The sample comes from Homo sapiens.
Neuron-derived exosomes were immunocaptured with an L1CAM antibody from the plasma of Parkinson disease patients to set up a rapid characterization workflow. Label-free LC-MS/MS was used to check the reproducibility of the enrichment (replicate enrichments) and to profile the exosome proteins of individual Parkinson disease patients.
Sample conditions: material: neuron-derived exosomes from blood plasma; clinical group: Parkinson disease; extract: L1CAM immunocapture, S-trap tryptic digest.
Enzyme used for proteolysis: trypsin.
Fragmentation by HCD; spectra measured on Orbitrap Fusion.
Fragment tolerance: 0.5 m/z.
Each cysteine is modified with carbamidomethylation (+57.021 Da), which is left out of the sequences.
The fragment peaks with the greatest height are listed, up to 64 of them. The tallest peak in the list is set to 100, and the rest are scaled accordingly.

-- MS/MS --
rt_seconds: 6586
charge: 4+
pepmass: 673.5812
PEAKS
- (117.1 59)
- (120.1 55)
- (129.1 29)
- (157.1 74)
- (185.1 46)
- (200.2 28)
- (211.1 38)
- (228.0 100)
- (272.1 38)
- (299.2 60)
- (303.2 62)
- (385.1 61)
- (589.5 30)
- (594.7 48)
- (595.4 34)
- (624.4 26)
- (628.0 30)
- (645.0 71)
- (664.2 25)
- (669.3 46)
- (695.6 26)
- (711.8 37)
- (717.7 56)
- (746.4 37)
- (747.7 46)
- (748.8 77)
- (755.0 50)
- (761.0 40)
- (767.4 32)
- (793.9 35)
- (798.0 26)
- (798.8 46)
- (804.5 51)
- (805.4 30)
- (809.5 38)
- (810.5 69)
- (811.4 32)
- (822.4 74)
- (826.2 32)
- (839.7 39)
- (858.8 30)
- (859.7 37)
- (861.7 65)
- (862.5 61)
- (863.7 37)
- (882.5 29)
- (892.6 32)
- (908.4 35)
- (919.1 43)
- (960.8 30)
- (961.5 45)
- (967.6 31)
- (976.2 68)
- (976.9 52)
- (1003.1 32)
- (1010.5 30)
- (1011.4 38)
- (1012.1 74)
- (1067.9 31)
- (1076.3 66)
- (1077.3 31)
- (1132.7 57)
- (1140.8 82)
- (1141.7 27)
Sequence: VQALEEANNDLENKIQDWYDK[Formyl]K (confidence 85%); something unlisted (confidence 15%)
Mods: formylation on K21; Molecular formula: C117H179N31O42; Calculated mass: 2690.2824 Da; Bonds covered: 15 of 21; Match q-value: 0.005; Measured neutral mass: 2690.296 Da; Residues whose order the peaks leave open: V1-Q2, N13-I15, W18-D20, K21-K22
Identified fragments:
mz,ion
228.0,b2
1140.8,y18++
822.4,y20+++
976.2,y15++
1076.3,y17++
861.7,y13++
303.2,y2
299.2,b3
804.5,y12++
669.3,precursor-H2O++++
747.7,y11++
919.1,y14++
1011.4,y16++
767.4,y5
858.8,y21-H2O+++
1010.5,y7
882.5,y6
129.1,y1-H2O
200.2,a2
664.2,b12++